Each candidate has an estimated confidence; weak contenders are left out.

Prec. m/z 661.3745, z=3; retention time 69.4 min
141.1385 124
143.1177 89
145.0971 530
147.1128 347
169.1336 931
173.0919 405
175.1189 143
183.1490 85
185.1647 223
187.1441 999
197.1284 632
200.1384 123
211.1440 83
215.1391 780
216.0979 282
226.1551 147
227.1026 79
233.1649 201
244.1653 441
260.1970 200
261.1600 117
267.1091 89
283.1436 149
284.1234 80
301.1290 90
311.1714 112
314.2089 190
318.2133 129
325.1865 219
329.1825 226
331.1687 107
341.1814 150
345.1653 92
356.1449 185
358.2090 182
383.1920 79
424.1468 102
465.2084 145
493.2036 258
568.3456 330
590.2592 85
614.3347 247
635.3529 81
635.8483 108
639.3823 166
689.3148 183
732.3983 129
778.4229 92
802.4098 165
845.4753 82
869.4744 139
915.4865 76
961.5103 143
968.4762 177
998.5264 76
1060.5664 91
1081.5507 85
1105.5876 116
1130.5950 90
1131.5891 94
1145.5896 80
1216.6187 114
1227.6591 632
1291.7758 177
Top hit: TLVITNLPGEVIKNDDIK
Assignment confidence: 0.99
Modifications: none; Precursor error: -4.0 ppm; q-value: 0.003; Protein's organism: Dreissena polymorpha
Explained peaks: 187.14 a2, 215.14 b2, 197.13 b2-H2O, 1227.66 y11, 147.11 y1, 614.33 y11++, 329.18 internal-ITN, 325.19 internal-NLP, 260.20 y2, 314.21 b3, 732.40 y6, 311.17 internal-ITN-H2O, 1131.59 y10 isotope, 778.42 y14++, 1130.60 y10, 845.48 y7, 284.12 internal-PGE, 383.19 internal-PGEV

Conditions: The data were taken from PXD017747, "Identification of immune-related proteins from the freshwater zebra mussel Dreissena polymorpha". The specimen is from Dreissena polymorpha. Digestion was done with trypsin. Source instrument: Q Exactive HF.